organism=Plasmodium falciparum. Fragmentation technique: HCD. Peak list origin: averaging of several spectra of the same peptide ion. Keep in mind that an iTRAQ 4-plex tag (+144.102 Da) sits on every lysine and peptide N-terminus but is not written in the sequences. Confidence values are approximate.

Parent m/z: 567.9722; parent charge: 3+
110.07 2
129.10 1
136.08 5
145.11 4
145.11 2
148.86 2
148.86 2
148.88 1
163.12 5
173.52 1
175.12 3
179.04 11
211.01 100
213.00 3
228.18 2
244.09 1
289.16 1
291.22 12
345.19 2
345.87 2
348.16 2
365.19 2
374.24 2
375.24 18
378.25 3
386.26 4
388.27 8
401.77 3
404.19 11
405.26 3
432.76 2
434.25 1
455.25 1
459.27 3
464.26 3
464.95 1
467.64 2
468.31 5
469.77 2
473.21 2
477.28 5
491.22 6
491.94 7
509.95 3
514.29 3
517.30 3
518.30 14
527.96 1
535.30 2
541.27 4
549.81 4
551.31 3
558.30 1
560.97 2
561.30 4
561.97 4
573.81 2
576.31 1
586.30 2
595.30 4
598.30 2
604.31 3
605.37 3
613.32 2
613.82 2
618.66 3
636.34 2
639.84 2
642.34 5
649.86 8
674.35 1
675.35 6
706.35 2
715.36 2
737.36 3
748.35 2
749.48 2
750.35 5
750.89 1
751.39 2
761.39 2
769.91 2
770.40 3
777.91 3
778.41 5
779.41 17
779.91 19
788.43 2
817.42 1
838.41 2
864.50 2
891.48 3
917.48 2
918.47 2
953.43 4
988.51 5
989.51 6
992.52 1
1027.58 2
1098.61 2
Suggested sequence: GSDSIAYDKGEK
Confidence in the match: almost certain, 99%
Mods: only the fixed ones
Elemental formula: C65[13C]9H120N17[15N]3O25
Calculated monoisotopic mass: 1700.8946 Da
Share of listed intensity explained: 27%
Cleavages seen: 10 of 11
Assigned peaks: 291.22 -> y1, 477.28 -> y3, 749.48 -> y4, 375.24 -> y4 2+, 864.50 -> y5, 432.76 -> y5 2+, 1027.58 -> y6, 514.29 -> y6 2+, 1098.61 -> y7, 549.81 -> y7 2+, 649.86 -> y9 2+, 750.89 -> y11 2+, 289.16 -> b2, 404.19 -> b3, 491.22 -> b4, 604.31 -> b5, 675.35 -> b6, 838.41 -> b7, 953.43 -> b8, 613.32 -> b9 2+, 706.35 -> b11 2+, 459.27 -> y3-H2O, 473.21 -> b4-H2O, 586.30 -> b5-H2O, 576.31 -> a5, 561.97 -> precursor-H2O 3+, 136.08 -> immonium Y, 145.11 -> cleaved tag, 613.82 -> b9 2+ M+1, 751.39 -> y11 2+ M+1